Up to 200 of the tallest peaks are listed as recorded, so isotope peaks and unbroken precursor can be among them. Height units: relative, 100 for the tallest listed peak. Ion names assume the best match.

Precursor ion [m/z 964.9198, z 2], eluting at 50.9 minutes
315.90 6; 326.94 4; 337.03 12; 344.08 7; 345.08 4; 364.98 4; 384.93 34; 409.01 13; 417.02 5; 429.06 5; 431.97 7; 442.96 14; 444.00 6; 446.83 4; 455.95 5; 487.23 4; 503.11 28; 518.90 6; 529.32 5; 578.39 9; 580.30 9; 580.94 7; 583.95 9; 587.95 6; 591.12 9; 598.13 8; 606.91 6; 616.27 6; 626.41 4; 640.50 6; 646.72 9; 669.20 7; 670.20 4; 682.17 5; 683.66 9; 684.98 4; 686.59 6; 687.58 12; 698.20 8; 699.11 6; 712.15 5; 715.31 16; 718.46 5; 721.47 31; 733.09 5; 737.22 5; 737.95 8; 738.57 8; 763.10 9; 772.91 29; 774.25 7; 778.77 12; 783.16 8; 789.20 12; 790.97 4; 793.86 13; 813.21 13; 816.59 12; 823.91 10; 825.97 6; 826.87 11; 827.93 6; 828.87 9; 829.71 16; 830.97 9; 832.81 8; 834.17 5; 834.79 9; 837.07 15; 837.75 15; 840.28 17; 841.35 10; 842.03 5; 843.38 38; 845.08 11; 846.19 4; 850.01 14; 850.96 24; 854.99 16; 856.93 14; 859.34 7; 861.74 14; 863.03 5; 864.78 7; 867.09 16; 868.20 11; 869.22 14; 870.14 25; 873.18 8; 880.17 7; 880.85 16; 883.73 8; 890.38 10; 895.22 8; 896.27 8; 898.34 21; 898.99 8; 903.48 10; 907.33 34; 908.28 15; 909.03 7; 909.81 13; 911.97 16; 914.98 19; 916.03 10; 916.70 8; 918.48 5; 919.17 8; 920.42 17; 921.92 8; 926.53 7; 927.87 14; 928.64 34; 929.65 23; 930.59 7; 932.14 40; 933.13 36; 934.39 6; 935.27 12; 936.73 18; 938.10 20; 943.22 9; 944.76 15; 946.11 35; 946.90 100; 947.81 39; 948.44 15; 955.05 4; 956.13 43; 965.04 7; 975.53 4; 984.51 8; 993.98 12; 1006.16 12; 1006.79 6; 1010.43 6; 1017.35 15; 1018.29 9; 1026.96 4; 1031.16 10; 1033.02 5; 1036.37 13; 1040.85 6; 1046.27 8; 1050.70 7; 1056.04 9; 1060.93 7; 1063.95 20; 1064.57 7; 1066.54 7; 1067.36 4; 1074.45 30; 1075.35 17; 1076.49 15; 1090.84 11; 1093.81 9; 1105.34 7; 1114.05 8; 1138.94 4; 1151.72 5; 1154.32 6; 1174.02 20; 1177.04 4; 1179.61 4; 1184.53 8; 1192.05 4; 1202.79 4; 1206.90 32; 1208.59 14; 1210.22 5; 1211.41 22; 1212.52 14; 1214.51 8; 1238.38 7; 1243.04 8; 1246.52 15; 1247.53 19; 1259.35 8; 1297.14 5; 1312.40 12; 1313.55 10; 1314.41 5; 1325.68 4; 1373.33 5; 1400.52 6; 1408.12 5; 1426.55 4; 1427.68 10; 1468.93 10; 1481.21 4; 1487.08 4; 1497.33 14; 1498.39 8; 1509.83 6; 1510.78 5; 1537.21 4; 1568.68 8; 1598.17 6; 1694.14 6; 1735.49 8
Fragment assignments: [(431.97, "y3+ +AWR"), (503.11, "y4+ +A"), (616.27, "y5+ +I"), (873.18, "y8+ +GEA"), (1017.35, "y10+ +GS"), (1074.45, "y11+ +G"), (1211.41, "y12+ +H"), (1312.40, "y13+ +T"), (721.47, "y14++ +E"), (778.77, "y15++ +D"), (843.38, "y16++ +E"), (854.99, "b8+"), (1426.55, "b15+"), (1497.33, "b16+ +A"), (344.08, "y2-NH3+"), (598.13, "y5-H2O+"), (837.07, "b8-H2O+"), (956.13, "parent-H2O++"), (1018.29, "y10+ 13C"), (1075.35, "y11+ 13C"), (1212.52, "y12+ 13C"), (1313.55, "y13+ 13C"), (1498.39, "b16+ 13C")]
First choice: AGDEDETHGGSGEAIAAWR (0.99)
PTMs: none; Elemental formula: C79H117N25O32; Calculated mass: 1927.8296 Da; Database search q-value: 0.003; Protein match: Uncharacterized protein (A0A220K8J2); Residues: 46-64; Observed mass: 1927.825 Da; Order taken from the database: A1-D3, G10-S11, G12-A14, A17-R19

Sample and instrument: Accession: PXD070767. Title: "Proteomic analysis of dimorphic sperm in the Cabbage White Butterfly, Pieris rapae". The sample was obtained from Pieris rapae rapae. Sample details: health: wild-caught adult male. The proteins were cleaved with trypsin. Note that the data were acquired on Orbitrap Fusion Lumos with CID fragmentation. MS2 resolution: low (0.5 m/z tolerance).